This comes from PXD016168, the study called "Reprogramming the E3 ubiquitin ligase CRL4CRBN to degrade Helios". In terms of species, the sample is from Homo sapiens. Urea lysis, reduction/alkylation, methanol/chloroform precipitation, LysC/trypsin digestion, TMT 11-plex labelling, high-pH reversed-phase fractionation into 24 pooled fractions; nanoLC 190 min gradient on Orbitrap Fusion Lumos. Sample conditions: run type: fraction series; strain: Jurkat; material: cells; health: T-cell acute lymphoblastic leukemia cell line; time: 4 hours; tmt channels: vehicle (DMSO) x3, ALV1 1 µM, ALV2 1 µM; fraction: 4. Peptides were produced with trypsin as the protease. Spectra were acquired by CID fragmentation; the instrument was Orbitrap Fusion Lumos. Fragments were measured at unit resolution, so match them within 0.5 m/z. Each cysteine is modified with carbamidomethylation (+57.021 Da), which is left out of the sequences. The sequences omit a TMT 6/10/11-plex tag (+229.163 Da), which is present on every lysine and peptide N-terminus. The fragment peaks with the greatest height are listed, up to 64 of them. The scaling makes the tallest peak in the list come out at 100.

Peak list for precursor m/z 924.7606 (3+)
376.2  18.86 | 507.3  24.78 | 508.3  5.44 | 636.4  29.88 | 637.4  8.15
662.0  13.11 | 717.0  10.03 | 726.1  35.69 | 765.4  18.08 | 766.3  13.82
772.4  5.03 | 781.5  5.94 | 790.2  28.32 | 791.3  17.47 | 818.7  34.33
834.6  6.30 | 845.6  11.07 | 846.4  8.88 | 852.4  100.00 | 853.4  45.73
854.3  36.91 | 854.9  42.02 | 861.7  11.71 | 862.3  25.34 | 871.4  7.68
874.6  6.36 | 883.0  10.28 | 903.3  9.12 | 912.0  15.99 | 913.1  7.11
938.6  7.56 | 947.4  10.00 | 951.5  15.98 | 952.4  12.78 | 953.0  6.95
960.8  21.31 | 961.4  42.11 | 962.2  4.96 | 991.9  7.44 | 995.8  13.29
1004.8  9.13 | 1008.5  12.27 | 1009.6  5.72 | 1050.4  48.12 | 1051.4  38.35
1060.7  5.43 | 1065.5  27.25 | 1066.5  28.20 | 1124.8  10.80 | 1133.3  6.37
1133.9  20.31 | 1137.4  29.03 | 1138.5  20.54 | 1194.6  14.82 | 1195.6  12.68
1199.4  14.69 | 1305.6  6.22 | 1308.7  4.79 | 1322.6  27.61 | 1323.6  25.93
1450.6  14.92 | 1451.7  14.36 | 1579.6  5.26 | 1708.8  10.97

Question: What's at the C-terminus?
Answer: Lysine, written K.

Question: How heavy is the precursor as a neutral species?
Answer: 2771.260 Da [(m/z − 1.00728) × 3].

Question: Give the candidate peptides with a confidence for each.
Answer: AGDM(+15.99)GNCVSGQQQEGGVSEEMK, confident

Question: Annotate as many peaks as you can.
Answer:
* 376.2 = y1
* 507.3 = y2
* 508.3 = y2 M+1
* 636.4 = y3
* 637.4 = y3 M+1
* 662.0 = b11++ or y10++
* 717.0 = b12-H2O++ or y11-H2O++
* 726.1 = y11++ or b12++
* 765.4 = y4
* 790.2 = y12++ or b13++
* 818.7 = y13++
* 845.6 = b14-H2O++
* 852.4 = y5
* 853.4 = y5 M+1
* 862.3 = y14++
* 883.0 = b15++
* 951.5 = y6
* 960.8 = b17++
* 991.9 = y16++
* 1004.8 = b18++
* 1008.5 = y7
* 1009.6 = y7 M+1
* 1050.4 = b8
* 1051.4 = b8 M+1
* 1065.5 = y8
* 1133.9 = b20++
* 1137.4 = b9
* 1138.5 = b9 M+1
* 1194.6 = y9
* 1195.6 = y9 M+1
* 1322.6 = y10 or b11
* 1450.6 = b12 or y11

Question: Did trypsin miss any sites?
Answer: No missed cleavages.

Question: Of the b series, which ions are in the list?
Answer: b8, b9, b15, b17, b18 and b20.

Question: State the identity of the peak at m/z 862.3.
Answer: Peak at m/z 862.3, assigned y14++: the last 14 residues (SGQQQEGGVSEEMK), charge 2+.

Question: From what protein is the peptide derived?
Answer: Raftlin (RFTN1, Q14699), residues 488 to 509.